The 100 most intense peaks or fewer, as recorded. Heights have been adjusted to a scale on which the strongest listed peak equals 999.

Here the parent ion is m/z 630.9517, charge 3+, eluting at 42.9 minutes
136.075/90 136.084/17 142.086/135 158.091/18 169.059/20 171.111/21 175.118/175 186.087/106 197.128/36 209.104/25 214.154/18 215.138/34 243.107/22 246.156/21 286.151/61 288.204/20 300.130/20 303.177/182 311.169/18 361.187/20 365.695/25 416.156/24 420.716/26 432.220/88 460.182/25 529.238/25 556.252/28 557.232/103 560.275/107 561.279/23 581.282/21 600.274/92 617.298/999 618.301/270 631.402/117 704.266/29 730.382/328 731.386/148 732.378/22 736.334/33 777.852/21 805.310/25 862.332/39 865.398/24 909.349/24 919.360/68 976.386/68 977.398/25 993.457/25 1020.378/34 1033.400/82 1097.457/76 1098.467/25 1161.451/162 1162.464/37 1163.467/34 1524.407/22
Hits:
1) [Acetyl]-VDYHM[Oxidation]TGGGGQLGQEQR | 99%
Modifications: acetylation on the N-terminus and oxidation on M5
Elemental formula: C77H119N25O29S
Theoretical neutral mass: 1889.8326 Da
Precursor mass error: +0.3 ppm
Share of listed intensity explained: 86%
Cleavages seen: 15 of 16
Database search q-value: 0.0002
Ions assigned: 136.075 Y immonium, 142.086 b1, 158.091 y1-NH3, 171.111 internal LG, 175.118 y1, 186.087 internal GQ, 243.107 internal GGQ, 286.151 y2-NH3, 300.130 internal GGGQ, 303.177 y2, 365.695 y6^2, 416.156 internal DYH, 420.716 y7-H2O^2, 432.220 y3, 460.182 b8^2, 529.238 a4, 557.232 b4, 560.275 y4, 561.279 y4 13C, 600.274 y5-NH3, 617.298 y5, 618.301 y5 13C, 704.266 b5, 730.382 y6, 731.386 y6 13C, 736.334 y14^2, 805.310 b6, 862.332 b7, 919.360 b8, 976.386 b9, 1033.400 b10, 1097.457 b11-CH4SO, 1098.467 b11-CH4SO 13C, 1161.451 b11, 1162.464 b11 13C, 1163.467 b11 13C2

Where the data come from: Species of origin: Xenopus laevis. The protease used was trypsin. These spectra were measured on Q Exactive Plus.